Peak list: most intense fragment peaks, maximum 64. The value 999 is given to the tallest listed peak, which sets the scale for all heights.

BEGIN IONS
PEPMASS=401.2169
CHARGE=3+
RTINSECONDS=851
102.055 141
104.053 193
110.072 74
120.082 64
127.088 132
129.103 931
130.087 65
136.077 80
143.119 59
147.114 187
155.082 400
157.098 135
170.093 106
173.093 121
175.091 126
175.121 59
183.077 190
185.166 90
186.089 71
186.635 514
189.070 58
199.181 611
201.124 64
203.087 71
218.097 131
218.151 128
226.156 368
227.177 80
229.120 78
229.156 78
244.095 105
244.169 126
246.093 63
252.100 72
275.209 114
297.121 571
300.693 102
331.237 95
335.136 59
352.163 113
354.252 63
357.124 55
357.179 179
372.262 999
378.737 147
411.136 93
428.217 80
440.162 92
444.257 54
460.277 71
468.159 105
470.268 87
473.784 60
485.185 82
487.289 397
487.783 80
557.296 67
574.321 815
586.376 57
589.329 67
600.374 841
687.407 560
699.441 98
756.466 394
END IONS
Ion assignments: 147.114 = y1 +K, 275.209 = y2 +K, 372.262 = y3 +P, 186.635 = y3^2+, 487.289 = y4 +D, 600.374 = y5 +L, 300.693 = y5^2+, 699.441 = y6 +V, 756.466 = y7 +G, 378.737 = y7^2+, 444.257 = y8^2+ +M, 129.103 = y1-18, 130.087 = y1-17, 354.252 = y3-18, 470.268 = y4-17, 183.077 = b2-18, 297.121 = b3-18, 485.185 = b5-18, 102.055 = a1, 173.093 = a2, 157.098 = int. GV, 186.089 = int. AN, 189.070 = int. MG, 201.124 = int. LD-28, 218.097 = int. NM-28, 226.156 = int. PK, 229.120 = int. LD, 246.093 = int. NM, 104.053 = immonium M
Shortlist: {"EANMGVLDPKK": "99%"}
PTMs: none | Precursor error: +9.6 ppm | Intensity explained: 59% | Bond coverage: 8 of 10 | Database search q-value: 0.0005 | Observed mass: 1200.629 Da

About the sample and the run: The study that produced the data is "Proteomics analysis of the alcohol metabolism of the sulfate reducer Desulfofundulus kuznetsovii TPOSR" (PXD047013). Material from Desulfofundulus sp. TPOSR was analysed. Sample conditions: strain: TPOSR (DSM 110707); genome: GCF_011393055.1; material: cells; treatment: methanol (20 mM) as electron donor; time: mid-exponential phase. Digestion protease: trypsin. Fragment spectra were generated by HCD and measured on Orbitrap Exploris 480.